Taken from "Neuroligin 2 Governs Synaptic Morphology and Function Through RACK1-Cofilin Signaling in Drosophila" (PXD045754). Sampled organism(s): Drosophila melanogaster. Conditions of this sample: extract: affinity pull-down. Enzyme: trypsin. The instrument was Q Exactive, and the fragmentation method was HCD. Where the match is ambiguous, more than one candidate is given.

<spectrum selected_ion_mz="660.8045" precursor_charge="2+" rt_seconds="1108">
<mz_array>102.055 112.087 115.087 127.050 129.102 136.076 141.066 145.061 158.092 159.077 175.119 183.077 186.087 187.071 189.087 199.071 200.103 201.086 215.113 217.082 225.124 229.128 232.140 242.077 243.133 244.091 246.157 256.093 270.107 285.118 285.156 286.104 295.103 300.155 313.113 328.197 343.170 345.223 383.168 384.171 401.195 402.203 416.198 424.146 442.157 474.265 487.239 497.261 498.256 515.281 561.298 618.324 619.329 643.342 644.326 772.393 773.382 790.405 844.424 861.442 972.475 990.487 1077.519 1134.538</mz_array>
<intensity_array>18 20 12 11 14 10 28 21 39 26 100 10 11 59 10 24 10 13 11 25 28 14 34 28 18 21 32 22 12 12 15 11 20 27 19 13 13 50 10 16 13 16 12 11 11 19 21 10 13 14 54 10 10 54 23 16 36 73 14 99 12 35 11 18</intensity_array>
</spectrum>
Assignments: 175.119: y1, 232.140: y2, 345.223: y3, 474.265: y4, 561.298: y5, 790.405: y7, 861.442: y8, 990.487: y9, 1077.519: y10, 1134.538: y11, 187.071: b2, 244.091: b3, 158.092: y1-NH3, 215.113: y2-NH3, 328.197: y3-NH3, 772.393: y7-H2O, 773.382: y7-NH3, 844.424: y8-NH3, 972.475: y9-H2O, 313.113: b4-H2O, 442.157: b5-H2O, 159.077: a2, 127.050: internal GS-H2O, 145.061: internal GS, 183.077: internal EA-H2O, 189.087: internal TS, 199.071: internal SE-H2O, 200.103: internal AQ, 201.086: internal EA, 217.082: internal SE, 225.124: internal EL-H2O, 243.133: internal EL, 300.155: internal ELG, 102.055: imm E, 112.087: imm R-NH3
Suggested sequence: ADGSEAQTSELGR
How sure: secure, 99%
Theoretical neutral mass: 1319.5953 Da; Precursor mass error: -0.7 ppm; Explained intensity: 67%; Cleavages seen: 10 of 12; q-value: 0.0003; Protein match: Acyl-CoA synthetase short-chain family member 3, mitochondrial (Dmel\CG6432, Q9VC92); Organism: Drosophila melanogaster; Precursor neutral mass: 1319.594 Da; Order taken from the database: A1-D2, Q7-T8